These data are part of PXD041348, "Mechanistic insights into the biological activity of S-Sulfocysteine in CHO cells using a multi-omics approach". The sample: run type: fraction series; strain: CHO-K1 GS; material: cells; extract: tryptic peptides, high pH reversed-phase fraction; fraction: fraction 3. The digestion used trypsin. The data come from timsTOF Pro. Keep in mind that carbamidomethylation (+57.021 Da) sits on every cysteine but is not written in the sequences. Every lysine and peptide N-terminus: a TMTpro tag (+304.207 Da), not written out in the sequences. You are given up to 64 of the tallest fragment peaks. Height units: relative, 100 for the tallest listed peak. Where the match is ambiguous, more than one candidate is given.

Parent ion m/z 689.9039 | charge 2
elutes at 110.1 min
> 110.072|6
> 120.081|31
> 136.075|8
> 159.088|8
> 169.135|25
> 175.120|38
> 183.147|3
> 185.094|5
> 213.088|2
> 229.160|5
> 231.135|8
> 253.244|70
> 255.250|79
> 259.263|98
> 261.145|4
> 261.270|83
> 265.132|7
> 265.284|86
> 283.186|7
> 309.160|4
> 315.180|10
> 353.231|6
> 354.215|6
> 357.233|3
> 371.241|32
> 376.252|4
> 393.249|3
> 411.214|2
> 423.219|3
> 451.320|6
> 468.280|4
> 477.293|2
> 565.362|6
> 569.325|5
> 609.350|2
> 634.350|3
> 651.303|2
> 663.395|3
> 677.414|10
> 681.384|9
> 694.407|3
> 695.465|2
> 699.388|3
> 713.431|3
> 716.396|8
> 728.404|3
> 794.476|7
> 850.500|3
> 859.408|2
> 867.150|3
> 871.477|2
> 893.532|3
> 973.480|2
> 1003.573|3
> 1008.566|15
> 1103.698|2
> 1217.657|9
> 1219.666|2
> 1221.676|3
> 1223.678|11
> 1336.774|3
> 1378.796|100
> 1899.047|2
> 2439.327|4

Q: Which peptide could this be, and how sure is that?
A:
* ATGFLVDPVR [99%]

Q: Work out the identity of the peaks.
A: precursor 1378.796, y1 175.120, y3 371.241, imm F 120.081, b7 1008.566, b4 681.384, b5 794.476, y3-NH3 354.215, y3-H2O 353.231, b1 376.252, y9 1003.573, b6 893.532, b2 477.293

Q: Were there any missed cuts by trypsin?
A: None present.